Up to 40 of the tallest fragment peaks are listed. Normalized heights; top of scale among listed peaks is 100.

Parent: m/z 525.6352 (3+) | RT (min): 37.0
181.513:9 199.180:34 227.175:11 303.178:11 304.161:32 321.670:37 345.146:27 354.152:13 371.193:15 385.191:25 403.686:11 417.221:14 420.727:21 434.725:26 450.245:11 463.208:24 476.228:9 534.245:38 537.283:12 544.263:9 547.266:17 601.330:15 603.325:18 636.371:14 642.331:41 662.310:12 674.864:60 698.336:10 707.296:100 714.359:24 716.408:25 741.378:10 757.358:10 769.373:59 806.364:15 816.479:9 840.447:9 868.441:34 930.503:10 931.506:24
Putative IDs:
* LIFKGQILKDDER | fairly high
PTMs: none | Formula: C71H119N19O21 | Theoretical neutral mass: 1573.8828 Da | Error: +0.6 ppm | Source protein: Ubiquilin (CHLRE_15g637100v5, A0A2K3CWJ7) | Location: 48-60 | Organism: Chlamydomonas reinhardtii | Measured neutral mass: 1573.884 Da
Ions assigned:
181.513 9 none
199.180 34 a2
227.175 11 b2
303.178 11 none
304.161 32 y2
321.670 37 none
345.146 27 none
354.152 13 none
371.193 15 none
385.191 25 none
403.686 11 none
417.221 14 none
420.727 21 none
434.725 26 none
450.245 11 y11³⁺
463.208 24 none
476.228 9 none
534.245 38 none
537.283 12 y9²⁺
544.263 9 none
547.266 17 none
601.330 15 y10²⁺
603.325 18 none
636.371 14 b11²⁺
642.331 41 none
662.310 12 y5
674.864 60 y11²⁺
698.336 10 none
707.296 100 none
714.359 24 none
716.408 25 none
741.378 10 none
757.358 10 none
769.373 59 none
806.364 15 none
816.479 9 none
840.447 9 none
868.441 34 none
930.503 10 none
931.506 24 none

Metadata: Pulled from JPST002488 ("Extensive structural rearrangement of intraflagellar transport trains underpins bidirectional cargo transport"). Sample source (organism): Chlamydomonas reinhardtii. Sample details: strain: CC-4422 (dhc1b-3, mt+); genotype: dhc1b-3 temperature-sensitive dynein-2 heavy chain mutant; material: cilia; treatment: 34 °C for 10 hours, in situ DSSO cross-linking; medium: Tris-acetate-phosphate (TAP); extract: DSSO cross-linked peptides, size exclusion chromatography fraction; fraction: SEC B12. The enzyme used for digestion was trypsin. The data come from Orbitrap Eclipse.